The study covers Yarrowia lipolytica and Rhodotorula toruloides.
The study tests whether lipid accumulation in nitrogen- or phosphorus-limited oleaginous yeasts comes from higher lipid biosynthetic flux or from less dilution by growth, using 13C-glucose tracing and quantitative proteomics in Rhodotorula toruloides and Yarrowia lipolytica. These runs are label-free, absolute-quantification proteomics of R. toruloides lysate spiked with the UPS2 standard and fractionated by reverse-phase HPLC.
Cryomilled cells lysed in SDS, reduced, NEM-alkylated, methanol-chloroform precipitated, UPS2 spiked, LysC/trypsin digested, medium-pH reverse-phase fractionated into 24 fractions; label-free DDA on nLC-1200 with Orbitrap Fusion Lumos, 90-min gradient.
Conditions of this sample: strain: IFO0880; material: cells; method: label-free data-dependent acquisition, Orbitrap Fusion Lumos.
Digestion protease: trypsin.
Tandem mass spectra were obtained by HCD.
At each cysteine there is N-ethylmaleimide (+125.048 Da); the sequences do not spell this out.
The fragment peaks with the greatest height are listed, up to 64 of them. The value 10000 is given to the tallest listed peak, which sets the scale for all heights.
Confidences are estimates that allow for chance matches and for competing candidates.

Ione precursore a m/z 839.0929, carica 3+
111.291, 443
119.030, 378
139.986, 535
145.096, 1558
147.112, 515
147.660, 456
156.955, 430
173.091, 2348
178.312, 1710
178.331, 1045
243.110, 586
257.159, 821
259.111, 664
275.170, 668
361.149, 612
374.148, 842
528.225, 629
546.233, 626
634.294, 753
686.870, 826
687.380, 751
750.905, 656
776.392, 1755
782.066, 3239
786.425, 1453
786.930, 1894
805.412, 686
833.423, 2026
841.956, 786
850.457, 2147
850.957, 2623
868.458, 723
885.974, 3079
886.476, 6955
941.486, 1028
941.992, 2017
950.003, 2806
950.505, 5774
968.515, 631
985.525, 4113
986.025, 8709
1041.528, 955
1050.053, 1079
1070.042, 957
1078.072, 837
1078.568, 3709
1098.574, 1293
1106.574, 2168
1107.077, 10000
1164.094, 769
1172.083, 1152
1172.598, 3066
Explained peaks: 147.11 [y1], 275.17 [y2], 686.87 [y13^2], 750.91 [y14^2], 786.43 [y15^2], 850.46 [y16^2], 885.97 [y17^2], 950.00 [y18^2], 985.53 [y19^2], 1078.07 [y21^2], 1106.57 [y22^2], 1172.08 [y23^2], 805.41 [y24^3], 173.09 [b2], 361.15 [b4], 546.23 [b6], 257.16 [y2-18], 841.96 [y16-17^2], 941.49 [y18-17^2], 528.23 [b6-18], 145.10 [a2], 833.42 [prec-17^3], 243.11 [internal GGQ], 374.15 [internal MGGQ], 786.93 [y15^2 isotope], 850.96 [y16^2 isotope], 941.99 [y18-17^2 isotope], 950.51 [y18^2 isotope], 986.03 [y19^2 isotope]
Sequences that fit:
1) TAMGGQAQAQAQAQGRPLTSTSVQK	99%
Formula: C102H175N35O37S
Monoisotopic mass: 2514.2609 Da
Mass error: -1.6 ppm
Backbone bonds with an ion: 13 of 24
Neutral mass: 2514.257 Da
Order not fixed by the main ion series: G5-Q6, A13-V23